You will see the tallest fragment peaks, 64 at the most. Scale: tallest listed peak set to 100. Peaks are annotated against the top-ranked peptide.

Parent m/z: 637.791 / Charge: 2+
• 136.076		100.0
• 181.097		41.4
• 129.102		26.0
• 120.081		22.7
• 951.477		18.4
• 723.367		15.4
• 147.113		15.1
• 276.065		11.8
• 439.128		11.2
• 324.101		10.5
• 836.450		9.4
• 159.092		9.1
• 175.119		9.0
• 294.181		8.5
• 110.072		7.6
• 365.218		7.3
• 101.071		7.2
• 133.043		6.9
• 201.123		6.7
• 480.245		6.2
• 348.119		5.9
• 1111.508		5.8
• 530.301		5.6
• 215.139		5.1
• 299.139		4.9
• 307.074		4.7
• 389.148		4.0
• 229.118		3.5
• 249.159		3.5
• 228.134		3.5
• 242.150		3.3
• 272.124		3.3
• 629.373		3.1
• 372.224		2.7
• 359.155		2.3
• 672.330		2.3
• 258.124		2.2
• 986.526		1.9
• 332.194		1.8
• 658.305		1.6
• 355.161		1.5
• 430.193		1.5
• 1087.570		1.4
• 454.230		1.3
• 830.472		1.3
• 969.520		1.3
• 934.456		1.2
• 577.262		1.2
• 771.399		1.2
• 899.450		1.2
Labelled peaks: 147.113 -> y1 +K, 294.181 -> y2 +F, 365.218 -> y3 +A, 480.245 -> y4 +D, 723.367 -> y7 +SGV, 836.450 -> y8 +L, 951.477 -> y9 +D, 1111.508 -> y10 +C[Carbamidomethyl], 324.101 -> b2 +YC[Carbamidomethyl], 439.128 -> b3 +D, 129.102 -> y1-H2O, 934.456 -> y9-NH3, 201.123 -> int. LS, 229.118 -> int. DL, 272.124 -> int. GVD, 276.065 -> int. C[Carbamidomethyl]D, 359.155 -> int. SGVD, 389.148 -> int. C[Carbamidomethyl]DL, 120.081 -> F immonium, 133.043 -> C(cam) immonium, 136.076 -> Y immonium
Candidate sequences:
* YC[Carbamidomethyl]DLSGVDAFK, probability 99%
Chemical formula: C56H83N13O19S
Calculated mass: 1273.5649 Da
Intensity explained: 68%
Cleavages seen: 8 of 10
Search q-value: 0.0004
Measured neutral mass: 1273.567 Da

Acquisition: Protein cleavage by trypsin. Run on Q Exactive HF.